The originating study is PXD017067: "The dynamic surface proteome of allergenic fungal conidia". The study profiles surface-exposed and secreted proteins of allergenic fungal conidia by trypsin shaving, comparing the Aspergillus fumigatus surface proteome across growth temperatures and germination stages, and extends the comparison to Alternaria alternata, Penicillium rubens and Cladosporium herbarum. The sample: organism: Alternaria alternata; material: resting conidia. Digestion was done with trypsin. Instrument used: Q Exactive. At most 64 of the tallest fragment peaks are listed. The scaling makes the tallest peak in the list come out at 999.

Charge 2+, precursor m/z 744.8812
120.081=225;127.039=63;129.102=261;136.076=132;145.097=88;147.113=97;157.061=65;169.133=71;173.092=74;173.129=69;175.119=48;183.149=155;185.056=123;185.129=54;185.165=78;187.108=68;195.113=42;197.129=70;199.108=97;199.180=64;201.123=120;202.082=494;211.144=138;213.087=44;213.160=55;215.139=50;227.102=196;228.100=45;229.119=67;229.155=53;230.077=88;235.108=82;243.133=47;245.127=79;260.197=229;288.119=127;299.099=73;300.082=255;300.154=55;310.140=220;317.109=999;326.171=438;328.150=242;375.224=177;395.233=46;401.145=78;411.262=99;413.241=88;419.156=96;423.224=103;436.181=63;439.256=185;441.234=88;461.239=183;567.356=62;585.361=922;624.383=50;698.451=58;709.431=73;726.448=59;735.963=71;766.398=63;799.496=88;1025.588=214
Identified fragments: 120.081 [immonium F], 129.102 [y_1-H2O], 147.113 [y_1], 183.149 [internal IP-CO], 185.056 [b_2-NH3], 197.129 [internal TI-H2O], 199.108 [internal PE-CO], 201.123 [internal ID-CO], 202.082 [b_2], 211.144 [internal IP], 215.139 [internal TI], 227.102 [internal PE], 229.119 [internal ID], 230.077 [internal ND], 245.127 [internal FP], 260.197 [y_2], 299.099 [b_3-H2O], 300.082 [b_3-NH3], 310.140 [internal PET-H2O], 317.109 [b_3], 326.171 [internal PID], 328.150 [internal PET], 375.224 [y_3], 439.256 [internal IPID], 441.234 [internal PETI], 567.356 [y_5-H2O], 585.361 [y_5], 698.451 [y_6], 799.496 [y_7], 1025.588 [y_9]
Candidate sequences:
1. SNDFPETIPIDLK: high, 99%
Calculated mass: 1487.7508 Da
From protein: Putative Ras-related protein (AA0117_g7240, A0A177DWE6)
Peptide ends: one end was not made by the enzyme